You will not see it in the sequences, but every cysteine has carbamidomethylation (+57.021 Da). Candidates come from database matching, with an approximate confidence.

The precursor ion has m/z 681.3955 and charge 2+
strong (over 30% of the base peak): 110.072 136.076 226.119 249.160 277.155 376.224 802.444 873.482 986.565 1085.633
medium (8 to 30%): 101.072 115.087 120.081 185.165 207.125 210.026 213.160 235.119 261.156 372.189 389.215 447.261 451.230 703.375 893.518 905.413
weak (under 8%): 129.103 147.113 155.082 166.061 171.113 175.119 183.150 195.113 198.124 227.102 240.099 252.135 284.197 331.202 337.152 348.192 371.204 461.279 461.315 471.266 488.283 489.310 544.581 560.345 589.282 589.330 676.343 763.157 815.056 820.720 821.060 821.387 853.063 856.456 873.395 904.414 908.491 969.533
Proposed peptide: YLVLAVNTVQNK, confident
PTMs: none | Elemental formula: C62H104N16O18 | Calculated mass: 1360.7715 Da | Error: +3.7 ppm | Share of listed intensity explained: 66% | Backbone bonds with an ion: 10 of 11 | Source protein: DNA replication ATP-dependent helicase/nuclease DNA2 (DNA2, P51530) | Species: Homo sapiens | Measured neutral mass: 1360.776 Da
Explained peaks: Q immonium (101.072), y1-H2O (129.103), Y immonium (136.076), y1 (147.113), int(AV) (171.113), int(LV-CO) (185.165), int(LV) (213.160), a2 (249.160), y2 (261.156), b2 (277.155), int(VLA) (284.197), y3-H2O (371.204), y3-NH3 (372.189), b3 (376.224), y3 (389.215), a4 (461.315), y4 (488.283), b4 (489.310), b5 (560.345), y5 (589.330), y6 (703.375), y7 (802.444), y8-NH3 (856.456), y8 (873.482), y9-NH3 (969.533), y9 (986.565), y10 (1085.633)

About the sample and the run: The material is from Homo sapiens. Experimental condition: strain: U2OS; material: cells; method: Q Exactive HF; fraction: F6. Enzyme used for proteolysis: trypsin. The spectra were recorded with HCD fragmentation.